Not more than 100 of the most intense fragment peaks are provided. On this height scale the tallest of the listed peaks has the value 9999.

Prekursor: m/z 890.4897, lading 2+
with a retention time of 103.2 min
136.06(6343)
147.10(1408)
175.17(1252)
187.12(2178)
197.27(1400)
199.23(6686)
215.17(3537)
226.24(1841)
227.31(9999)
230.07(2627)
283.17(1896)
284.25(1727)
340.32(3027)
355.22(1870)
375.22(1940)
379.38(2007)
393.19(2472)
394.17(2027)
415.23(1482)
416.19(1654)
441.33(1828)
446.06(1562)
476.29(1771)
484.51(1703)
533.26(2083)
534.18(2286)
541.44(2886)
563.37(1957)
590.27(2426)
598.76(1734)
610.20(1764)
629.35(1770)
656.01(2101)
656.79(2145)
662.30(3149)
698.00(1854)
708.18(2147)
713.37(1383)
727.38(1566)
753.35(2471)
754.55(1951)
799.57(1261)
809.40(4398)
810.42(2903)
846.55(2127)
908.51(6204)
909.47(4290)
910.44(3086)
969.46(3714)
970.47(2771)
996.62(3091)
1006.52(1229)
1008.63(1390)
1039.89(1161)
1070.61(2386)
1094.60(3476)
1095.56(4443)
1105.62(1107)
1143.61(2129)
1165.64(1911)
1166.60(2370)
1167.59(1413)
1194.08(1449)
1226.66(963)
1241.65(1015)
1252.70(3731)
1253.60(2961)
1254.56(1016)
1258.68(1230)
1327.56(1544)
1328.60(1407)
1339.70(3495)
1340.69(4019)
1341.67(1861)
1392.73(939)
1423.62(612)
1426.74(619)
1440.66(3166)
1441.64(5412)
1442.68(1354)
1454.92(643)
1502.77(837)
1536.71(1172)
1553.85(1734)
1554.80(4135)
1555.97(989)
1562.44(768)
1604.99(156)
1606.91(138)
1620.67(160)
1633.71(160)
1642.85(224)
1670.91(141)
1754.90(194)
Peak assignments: 147.10 is y1 +K | 375.22 is y3 +DI | 476.29 is y4 +T | 533.26 is y5 +G | 662.30 is y6 +E | 809.40 is y7 +F | 908.51 is y8 +V | 1094.60 is y10 +SV | 1165.64 is y11 +A | 1252.70 is y12 +S | 1339.70 is y13 +S | 1440.66 is y14 +T | 1553.85 is y15 +L | 227.31 is b2 +LI | 340.32 is b3 +L | 441.33 is b4 +T | 1423.62 is y14-NH3 | 1502.77 is b15-H2O | 199.23 is a2 | 810.42 is y7 M+1 | 909.47 is y8 M+1 | 1253.60 is y12 M+1
Putative peptide: LILTSSASVVFEGTDIK - 99%
Mods: none | Chemical formula: C80H134N18O27 | Explained intensity: 35% | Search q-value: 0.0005 | Species: Danio rerio | Order not shown by the fragments: S8-V9, D15-I16

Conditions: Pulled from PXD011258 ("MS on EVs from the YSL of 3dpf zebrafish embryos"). Origin (species): Danio rerio. Sample conditions: material: extracellular vesicles. enzyme=trypsin. Instrument = LTQ Orbitrap; fragmentation = HCD. MS2 resolution: low (0.5 m/z tolerance).